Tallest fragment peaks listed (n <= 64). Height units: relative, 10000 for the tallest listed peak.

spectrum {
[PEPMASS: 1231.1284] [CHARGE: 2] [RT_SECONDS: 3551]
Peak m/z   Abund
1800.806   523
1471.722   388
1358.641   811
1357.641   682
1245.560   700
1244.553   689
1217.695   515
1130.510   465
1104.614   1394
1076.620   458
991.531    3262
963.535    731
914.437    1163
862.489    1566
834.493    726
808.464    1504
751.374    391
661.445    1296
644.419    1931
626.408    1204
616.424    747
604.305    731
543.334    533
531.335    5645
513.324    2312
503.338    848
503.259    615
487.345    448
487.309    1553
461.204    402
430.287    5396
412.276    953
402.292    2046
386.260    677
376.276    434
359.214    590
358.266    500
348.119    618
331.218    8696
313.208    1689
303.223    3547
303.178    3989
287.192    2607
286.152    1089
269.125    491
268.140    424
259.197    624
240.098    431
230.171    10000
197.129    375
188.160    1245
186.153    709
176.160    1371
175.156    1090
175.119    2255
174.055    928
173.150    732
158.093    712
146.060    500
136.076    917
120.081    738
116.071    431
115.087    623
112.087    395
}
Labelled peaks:
175.12 y_1 +R
303.18 y_2 +Q
503.26 y_4 +AE
604.31 y_5 +T
751.37 y_6 +F
914.44 y_7 +Y
1130.51 y_9 +SE
1244.55 y_10 +N
1357.64 y_11 +I
331.22 b_1 +[+229.1629]-T
430.29 b_2 +V
531.34 b_3 +T
644.42 b_4 +I
862.49 b_5 +W[+31.9898]
991.53 b_6 +E
1104.61 b_7 +I
1217.70 b_8 +I
158.09 y_1-NH3
286.15 y_2-NH3
1800.81 y_14-NH3
412.28 b_2-H2O
513.32 b_3-H2O
626.41 b_4-H2O
303.22 a_1
402.29 a_2
503.34 a_3
616.42 a_4
834.49 a_5
963.54 a_6
1076.62 a_7
348.12 W[+31.9898]E internal
461.20 IW[+31.9898]E internal
112.09 imm. R-NH3
120.08 imm. F
136.08 imm. Y
230.17 whole tag
1245.56 y_10 iso1
1358.64 y_11 iso1
Call: [+229.1629]-TVTIW[+31.9898]EIINSEYFTAEQR (confidence 0.90)
Mods: a TMT 6/10/11-plex tag on the N-terminus and dioxidation on W5; Molecular formula: C108[13C]4H170N25[15N]O36; Matched intensity: 76%; Bonds covered: 15 of 17; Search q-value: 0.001; Protein match: Plectin (Plec, Q9QXS1); Neutral mass: 2460.242 Da; Residues whose order the peaks leave open: S10-E11, A15-E16

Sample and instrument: Species of origin: Mus musculus. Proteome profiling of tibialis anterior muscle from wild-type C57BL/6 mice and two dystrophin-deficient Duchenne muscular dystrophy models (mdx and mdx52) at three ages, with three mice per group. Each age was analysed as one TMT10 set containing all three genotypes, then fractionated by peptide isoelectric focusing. Sample conditions: strain: C57BL/6 background; material: tibialis anterior muscle; health: mixed: healthy and Duchenne muscular dystrophy models; multiplexed genotypes: wild type, mdx, mdx52 (3 mice each); fraction: IEF fraction 33. Digestion: trypsin. Measured on Q Exactive (HCD).